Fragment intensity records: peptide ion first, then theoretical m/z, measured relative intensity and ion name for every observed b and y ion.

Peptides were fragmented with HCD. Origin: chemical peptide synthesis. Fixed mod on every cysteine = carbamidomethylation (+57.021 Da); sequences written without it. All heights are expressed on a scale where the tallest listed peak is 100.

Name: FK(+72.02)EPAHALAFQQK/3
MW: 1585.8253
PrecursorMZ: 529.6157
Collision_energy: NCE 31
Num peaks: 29
147.113 100 y1
239.121 15 b3(2+)
275.171 94 y2
287.647 4 b4(2+)
311.171 1 y5(2+)
348.192 80 b2
391.695 42 b6(2+)
403.230 21 y3
403.232 21 y7(2+)
427.214 69 b7(2+)
471.761 39 y8(2+)
477.234 46 b3
507.280 19 y9(2+)
519.274 29 b9(2+)
550.298 18 y4
555.806 33 y10(2+)
574.287 43 b4
620.328 9 y11(2+)
621.336 33 y5
720.386 33 y12(2+)
734.420 40 y6
782.383 9 b6
805.457 35 y7
942.516 25 y8
966.504 5 b8
1013.553 2 y9
1037.542 2 b9
1110.605 16 y10
1184.610 3 b10

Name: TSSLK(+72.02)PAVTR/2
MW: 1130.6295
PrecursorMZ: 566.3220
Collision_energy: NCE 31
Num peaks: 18
175.119 23 y1
189.087 6 b2
272.166 5 y5(2+)
276.119 5 b3
276.167 5 y2
372.224 11 y6(2+)
375.235 1 y3
389.203 3 b4
428.766 1 y7(2+)
446.272 1 y4
472.282 3 y8(2+)
543.325 100 y5
589.319 3 b5
743.441 19 y6
856.477 1 b8
856.525 7 y7
943.557 18 y8
1030.589 2 y9

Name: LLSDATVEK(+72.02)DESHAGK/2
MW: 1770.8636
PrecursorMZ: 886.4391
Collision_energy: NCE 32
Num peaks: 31
147.113 8 y1
204.134 15 y2
227.175 27 b2
275.171 17 y3
314.207 9 b3
412.230 23 y4
429.234 13 b4
499.262 13 y5
500.271 5 b5
515.277 2 b9(2+)
536.749 5 y9(2+)
586.283 2 y10(2+)
601.319 20 b6
628.305 24 y6
636.807 14 y11(2+)
637.312 5 b11(2+)
672.326 4 y12(2+)
700.388 3 b7
729.839 13 y13(2+)
743.332 31 y7
773.355 17 y14(2+)
829.897 3 y15(2+)
943.448 27 y8
1072.491 100 y9
1171.559 37 y10
1272.607 44 y11
1273.616 13 b11
1343.644 14 y12
1458.671 10 y13
1497.707 1 b13
1545.703 27 y14